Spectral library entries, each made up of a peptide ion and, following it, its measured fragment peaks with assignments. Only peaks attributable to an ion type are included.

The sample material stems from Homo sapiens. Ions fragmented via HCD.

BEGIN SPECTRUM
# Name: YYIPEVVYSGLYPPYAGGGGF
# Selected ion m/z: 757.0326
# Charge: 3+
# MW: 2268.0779
#mass Int. assignment
120.081 525 immonium F
136.076 826 immonium Y
166.087 419 y1
223.109 211 y2
227.103 115 internal PE
229.094 81 internal GGGG
299.140 351 a2
326.172 223 internal PEV
327.135 401 b2
358.176 135 internal YPP
425.241 163 internal PEVV
429.215 157 internal PPYA
465.210 73 y6
486.237 76 internal PPYAG
543.261 76 internal PPYAGG
588.306 97 internal PEVVY
725.327 140 y8
765.389 97 b6
822.381 999 y9
846.439 80 b7-H2O
864.453 140 b7
985.446 86 y10
1171.572 112 b10
END SPECTRUM
How sure: secure

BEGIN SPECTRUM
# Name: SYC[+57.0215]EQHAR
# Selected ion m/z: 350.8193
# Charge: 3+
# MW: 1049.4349
#mass Int. assignment
101.071 48 immonium Q
110.072 112 immonium H
133.043 139 immonium C(cam)
136.076 469 immonium Y
175.119 185 y1
223.108 999 a2
246.156 222 y2
247.628 64 y4-NH3++
262.085 121 internal C[+57.0215]E-CO
290.080 95 internal C[+57.0215]E
311.657 123 y5-H2O++
337.162 88 internal QHA
383.215 263 y3
391.671 121 y6-H2O++
392.164 313 y6-NH3++
400.677 523 y6++
418.136 42 internal C[+57.0215]EQ
482.206 57 y7++
494.247 59 y4-NH3
511.273 263 y4
640.316 180 y5
800.341 69 y6
END SPECTRUM
How sure: secure